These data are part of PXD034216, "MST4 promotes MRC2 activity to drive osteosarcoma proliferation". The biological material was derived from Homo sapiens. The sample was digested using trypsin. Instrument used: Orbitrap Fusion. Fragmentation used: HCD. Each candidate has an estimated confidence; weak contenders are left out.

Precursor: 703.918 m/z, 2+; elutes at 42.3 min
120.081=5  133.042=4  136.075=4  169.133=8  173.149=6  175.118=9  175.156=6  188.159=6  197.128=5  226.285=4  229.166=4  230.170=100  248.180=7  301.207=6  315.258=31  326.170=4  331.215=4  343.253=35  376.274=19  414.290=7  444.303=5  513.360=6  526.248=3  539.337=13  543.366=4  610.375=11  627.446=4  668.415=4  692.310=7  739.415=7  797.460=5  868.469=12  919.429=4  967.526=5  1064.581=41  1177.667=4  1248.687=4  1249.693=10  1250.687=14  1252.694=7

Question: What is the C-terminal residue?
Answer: Lysine (K).

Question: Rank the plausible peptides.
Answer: {"[TMT6plex]-LPVEEAYK[TMT6plex]": "near certain, 99%"}

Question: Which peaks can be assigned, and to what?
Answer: 376.274 y1+ | 539.337 y2+ | 610.375 y3+ | 739.415 y4+ | 967.526 y6+ | 1064.581 y7+ | 343.253 b1+ | 668.415 b4+ | 797.460 b5+ | 315.258 a1+ | 169.133 int. PV-CO | 197.128 int. PV | 326.170 int. PVE | 526.248 int. PVEEA | 136.075 imm Y | 230.170 tag ion

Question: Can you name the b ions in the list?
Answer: b1, b4 and b5.

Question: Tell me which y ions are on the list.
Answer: y1, y2, y3, y4, y6 and y7.

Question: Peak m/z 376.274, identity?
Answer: The signal at m/z 376.274 is annotated y1+: the last residue (K), charge 1+.

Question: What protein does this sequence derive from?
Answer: Desmoplakin (DSP, P15924), residues 2310 to 2317.